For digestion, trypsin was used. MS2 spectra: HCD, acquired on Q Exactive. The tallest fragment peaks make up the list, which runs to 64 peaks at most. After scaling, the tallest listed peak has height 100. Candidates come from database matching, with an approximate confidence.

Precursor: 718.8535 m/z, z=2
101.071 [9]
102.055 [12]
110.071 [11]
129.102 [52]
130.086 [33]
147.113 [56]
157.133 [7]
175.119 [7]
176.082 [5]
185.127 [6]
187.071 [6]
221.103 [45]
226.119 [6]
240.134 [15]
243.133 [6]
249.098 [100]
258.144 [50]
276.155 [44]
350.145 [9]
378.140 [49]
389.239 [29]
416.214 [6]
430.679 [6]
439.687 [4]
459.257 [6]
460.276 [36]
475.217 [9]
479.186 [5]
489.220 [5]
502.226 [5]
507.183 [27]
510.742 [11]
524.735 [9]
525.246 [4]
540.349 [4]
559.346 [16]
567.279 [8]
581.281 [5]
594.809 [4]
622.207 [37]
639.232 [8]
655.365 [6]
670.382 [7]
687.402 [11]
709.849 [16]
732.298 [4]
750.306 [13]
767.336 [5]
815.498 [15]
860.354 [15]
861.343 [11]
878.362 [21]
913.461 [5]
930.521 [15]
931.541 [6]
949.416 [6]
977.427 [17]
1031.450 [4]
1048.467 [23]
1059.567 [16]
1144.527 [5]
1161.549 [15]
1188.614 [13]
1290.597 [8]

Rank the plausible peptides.
(pyro)-QHEEDKQVALEK
Posterior probability: 99%

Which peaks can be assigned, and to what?
249.098 (b2), 147.113 (y1), 129.102 (y1-H2O), 258.144 (y2-H2O), 378.140 (b3), 221.103 (a2), 276.155 (y2), 622.207 (b5), 460.276 (y4), 130.086 (y1-NH3), 389.239 (y3), 507.183 (b4), 1048.467 (b9), 878.362 (b7), 977.427 (b8), 709.849 (precursor-H2O(2+)), 559.346 (y5), 1059.567 (y9), 860.354 (b7-H2O), 930.521 (y8), 815.498 (y7), 1161.549 (b10), 750.306 (b6), 1188.614 (y10), 102.055 (imm E), 110.071 (imm H), 687.402 (y6), 861.343 (b7-NH3), 101.071 (imm Q), 524.735 (b9(2+)), 350.145 (a3), 1290.597 (b11), 157.133 (internal-AL-CO), 670.382 (y6-NH3), 430.679 (b7-H2O(2+)), 185.127 (internal-AL), 243.133 (internal-LE), 479.186 (a4), 581.281 (b10(2+)), 489.220 (b8(2+)), 1144.527 (b10-NH3), 439.687 (b7(2+)), 594.809 (y10(2+)), 732.298 (b6-H2O), 1031.450 (b9-NH3)

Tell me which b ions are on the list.
b2, b3, b4, b5, b6, b7, b8, b9, b10 and b11.

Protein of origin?
Kinesin heavy chain 73, isoform E (Khc-73, A0A0B4KFR5), residues 595 to 606; it is shared, with other genes numbering 1.

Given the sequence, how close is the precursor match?
m/z calculated: 718.8544. Resulting error: -1.3 ppm.

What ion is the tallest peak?
m/z 249.098 represents b2, namely the first 2 residues (QH), charge 1+.